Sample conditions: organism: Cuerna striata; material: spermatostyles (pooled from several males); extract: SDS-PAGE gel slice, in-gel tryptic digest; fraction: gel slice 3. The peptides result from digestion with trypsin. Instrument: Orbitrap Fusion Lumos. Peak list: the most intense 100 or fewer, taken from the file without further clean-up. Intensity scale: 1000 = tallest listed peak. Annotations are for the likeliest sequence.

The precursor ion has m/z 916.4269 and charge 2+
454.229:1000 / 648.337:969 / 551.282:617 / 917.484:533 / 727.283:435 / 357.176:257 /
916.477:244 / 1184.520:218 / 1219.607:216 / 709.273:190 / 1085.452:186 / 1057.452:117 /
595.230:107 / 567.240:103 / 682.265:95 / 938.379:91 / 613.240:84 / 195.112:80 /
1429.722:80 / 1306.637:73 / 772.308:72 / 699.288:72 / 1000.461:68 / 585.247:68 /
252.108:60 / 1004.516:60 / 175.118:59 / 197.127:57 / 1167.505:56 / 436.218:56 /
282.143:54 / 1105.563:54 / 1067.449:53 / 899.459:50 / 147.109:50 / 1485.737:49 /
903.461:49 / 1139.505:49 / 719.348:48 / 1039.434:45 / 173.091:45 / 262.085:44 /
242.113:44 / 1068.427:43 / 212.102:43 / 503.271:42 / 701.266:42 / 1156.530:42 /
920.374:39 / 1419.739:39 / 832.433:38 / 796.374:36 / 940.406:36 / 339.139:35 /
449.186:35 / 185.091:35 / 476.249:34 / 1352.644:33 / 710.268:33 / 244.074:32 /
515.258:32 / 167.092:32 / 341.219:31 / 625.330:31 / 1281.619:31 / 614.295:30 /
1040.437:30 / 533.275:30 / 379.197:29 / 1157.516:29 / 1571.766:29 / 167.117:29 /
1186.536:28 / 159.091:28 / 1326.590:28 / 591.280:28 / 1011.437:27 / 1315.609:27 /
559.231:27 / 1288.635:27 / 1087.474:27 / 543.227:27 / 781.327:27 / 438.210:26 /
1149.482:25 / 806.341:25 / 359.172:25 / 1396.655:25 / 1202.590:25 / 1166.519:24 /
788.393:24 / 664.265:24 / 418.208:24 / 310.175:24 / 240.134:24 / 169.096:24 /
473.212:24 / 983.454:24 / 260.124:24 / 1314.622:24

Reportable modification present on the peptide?
Yes. Reportable: carbamidomethylation on C2.

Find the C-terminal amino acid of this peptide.
P (proline).

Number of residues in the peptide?
Number of residues: 17.

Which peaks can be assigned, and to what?
  173.09 y2 +GP
  260.12 y3 +S
  357.18 y4 +P
  454.23 y5 +P
  551.28 y6 +P
  648.34 y7 +P
  1105.56 y11
  1219.61 y12 +N
  613.24 b5
  727.28 b6 +N
  938.38 b8 +PN
  1085.45 b9 +F
  543.23 b9++
  1184.52 b10 +V
  242.11 y3-H2O
  436.22 y5-H2O
  533.28 y6-H2O
  1202.59 y12-NH3
  595.23 b5-H2O
  709.27 b6-H2O
  920.37 b8-H2O
  1068.43 b9-NH3
  262.09 a2
  585.25 a5
  699.29 a6
  1057.45 a9
  167.12 int PP-CO
  185.09 int PS
  195.11 int PP
  197.13 int VP
  212.10 int NP
  252.11 int HN
  282.14 int PPS
  339.14 int SHN
  359.17 int PNF
  379.20 int PPPS
  438.21 int VSHN
  473.21 int NPNF
  476.25 int PPPPS

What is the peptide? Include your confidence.
EC[Carbamidomethyl]VSHNPNFVPPPPSGP
Est. probability: 99%

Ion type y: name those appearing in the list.
y2, y3, y4, y5, y6, y7, y11 and y12.

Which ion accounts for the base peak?
m/z 454.229 is assigned as y5, that is, the last 5 residues (PPSGP), charge 1+.